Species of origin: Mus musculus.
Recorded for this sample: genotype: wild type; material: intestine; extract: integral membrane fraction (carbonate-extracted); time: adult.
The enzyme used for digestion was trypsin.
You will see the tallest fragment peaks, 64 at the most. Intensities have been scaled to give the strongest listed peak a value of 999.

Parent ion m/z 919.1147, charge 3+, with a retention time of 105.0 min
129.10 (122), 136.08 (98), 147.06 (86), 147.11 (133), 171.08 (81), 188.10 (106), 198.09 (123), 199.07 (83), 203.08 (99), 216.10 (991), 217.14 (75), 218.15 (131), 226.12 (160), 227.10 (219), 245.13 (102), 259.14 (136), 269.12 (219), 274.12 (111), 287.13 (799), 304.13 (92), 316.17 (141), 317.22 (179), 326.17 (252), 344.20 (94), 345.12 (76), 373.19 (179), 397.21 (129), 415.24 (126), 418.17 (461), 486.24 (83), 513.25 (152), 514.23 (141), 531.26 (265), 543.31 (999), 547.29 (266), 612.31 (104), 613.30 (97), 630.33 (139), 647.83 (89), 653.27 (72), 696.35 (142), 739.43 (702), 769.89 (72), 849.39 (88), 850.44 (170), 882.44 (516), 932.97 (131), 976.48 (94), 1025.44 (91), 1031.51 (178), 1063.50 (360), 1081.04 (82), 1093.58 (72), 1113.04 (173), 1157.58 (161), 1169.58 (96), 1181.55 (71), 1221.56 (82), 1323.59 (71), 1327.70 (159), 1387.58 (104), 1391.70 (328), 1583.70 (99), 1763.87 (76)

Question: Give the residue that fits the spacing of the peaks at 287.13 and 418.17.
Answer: The match is methionine (M): gap 131.04, residue mass 131.04.

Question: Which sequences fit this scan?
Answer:
- NTAMLVC[+71.0371]STPQFPHGVM[+15.9949]DPVPEVAK | high

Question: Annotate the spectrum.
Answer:
  147.11 y1+ +K
  218.15 y2+ +A
  317.22 y3+ +V
  543.31 y5+ +PE
  739.43 y7+ +PV
  1157.58 y11+
  647.83 y12++ +H
  1391.70 y13+ +P
  696.35 y13++
  769.89 y14++ +F
  1763.87 y16+ +PQ
  882.44 y16++
  932.97 y17++ +T
  976.48 y18++ +S
  1063.50 y19++ +C[+71.0371]
  1113.04 y20++ +V
  1169.58 y21++ +L
  216.10 b2+ +NT
  287.13 b3+ +A
  418.17 b4+ +M
  531.26 b5+ +L
  630.33 b6+ +V
  129.10 y1-H2O+
  1327.70 y13-CH4SO+
  850.44 y16-CH4SO++
  1031.51 y19-CH4SO++
  1081.04 y20-CH4SO++
  198.09 b2-H2O+
  199.07 b2-NH3+
  269.12 b3-H2O+
  513.25 b5-H2O+
  514.23 b5-NH3+
  612.31 b6-H2O+
  613.30 b6-NH3+
  188.10 a2+
  259.14 a3+
  203.08 internal AM
  217.14 internal ML-CO
  226.12 internal PQ
  227.10 internal PE
  245.13 internal ML
  274.12 internal VC[+71.0371]
  304.13 internal TAM
  316.17 internal AML
  326.17 internal VPE
  344.20 internal MLV
  397.21 internal PEVA
  415.24 internal AMLV
  653.27 internal PHGVM[+15.9949]D